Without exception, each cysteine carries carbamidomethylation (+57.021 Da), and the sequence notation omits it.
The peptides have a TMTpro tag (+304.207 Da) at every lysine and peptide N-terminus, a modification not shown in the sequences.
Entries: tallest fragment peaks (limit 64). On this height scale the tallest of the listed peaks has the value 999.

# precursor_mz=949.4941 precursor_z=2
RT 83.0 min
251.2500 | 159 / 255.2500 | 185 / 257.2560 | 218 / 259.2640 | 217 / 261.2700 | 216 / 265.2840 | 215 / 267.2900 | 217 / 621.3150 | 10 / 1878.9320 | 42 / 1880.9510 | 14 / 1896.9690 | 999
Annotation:
b(3)	621.32
Rank 1: NSDGGFATYETK
How sure: 60%

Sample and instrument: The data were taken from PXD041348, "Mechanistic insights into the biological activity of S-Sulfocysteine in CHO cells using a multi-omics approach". Sample origin: Cricetulus griseus. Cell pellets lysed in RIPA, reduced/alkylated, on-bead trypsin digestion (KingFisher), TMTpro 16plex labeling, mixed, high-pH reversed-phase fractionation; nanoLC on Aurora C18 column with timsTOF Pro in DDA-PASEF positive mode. The sample: run type: fraction series; strain: CHO-K1 GS; material: cells; extract: tryptic peptides, high pH reversed-phase fraction; fraction: fraction 2. Peptides were produced with trypsin as the protease. Recorded on timsTOF Pro.